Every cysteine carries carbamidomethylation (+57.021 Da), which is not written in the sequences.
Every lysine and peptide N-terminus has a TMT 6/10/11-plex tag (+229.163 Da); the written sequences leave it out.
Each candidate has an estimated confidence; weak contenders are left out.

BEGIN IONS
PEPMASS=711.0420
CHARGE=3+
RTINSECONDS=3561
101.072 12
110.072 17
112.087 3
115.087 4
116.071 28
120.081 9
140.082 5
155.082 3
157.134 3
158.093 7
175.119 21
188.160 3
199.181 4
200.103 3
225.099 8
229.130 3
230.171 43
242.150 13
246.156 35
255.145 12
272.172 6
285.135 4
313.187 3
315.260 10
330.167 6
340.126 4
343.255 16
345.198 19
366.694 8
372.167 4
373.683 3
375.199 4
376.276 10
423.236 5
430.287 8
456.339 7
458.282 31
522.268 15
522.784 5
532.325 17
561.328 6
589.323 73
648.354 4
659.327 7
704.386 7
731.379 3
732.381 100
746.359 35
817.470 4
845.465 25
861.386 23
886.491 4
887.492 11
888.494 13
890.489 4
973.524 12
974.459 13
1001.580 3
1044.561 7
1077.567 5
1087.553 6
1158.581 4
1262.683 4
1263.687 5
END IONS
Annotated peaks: y1 +R (175.119), y2 +A (246.156), y3 +E (375.199), y4 +F (522.268), y5 +H (659.327), y5^2 (330.167), y6 +S (746.359), y6^2 (373.683), y7 +D (861.386), y9 +LI (1087.553), y10 +A (1158.581), b1 +D (345.198), b2 +L (458.282), b3 +M (589.323), b4 +E[+14.0157] (732.381), b5 +L (845.465), b6 +Q (973.524), b7 +A (1044.561), y1-NH3 (158.093), y2-NH3 (229.130), a2 (430.287), a3 (561.328), a4 (704.386), a5 (817.470), internal-QA (200.103), internal-SH (225.099), internal-LQ (242.150), internal-HF (285.135), internal-LQA (313.187), internal-DSH (340.126), internal-SHF (372.167), imm(Q) (101.072), imm(H) (110.072), imm(R-NH3) (112.087), imm(F) (120.081), cleaved tag (230.171)
Putative peptide: DLME[+14.0157]LQALIDSHFEAR [0.90]
Modified residues: methylation on E4; Molecular formula: C91[13C]4H152N23[15N]O29S; Source protein: Troponin T, fast skeletal muscle (Tnnt3, Q9QZ47); Taxon: Mus musculus; Measured neutral mass: 2130.104 Da

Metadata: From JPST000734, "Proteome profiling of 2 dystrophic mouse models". The material is from Mus musculus. Sample conditions: strain: C57BL/6 background; material: tibialis anterior muscle; health: mixed: healthy and Duchenne muscular dystrophy models; time: 16 weeks of age; multiplexed genotypes: wild type, mdx, mdx52 (3 mice each); fraction: IEF fraction 41. Proteolytic enzyme: trypsin. Acquisition: HCD on Q Exactive.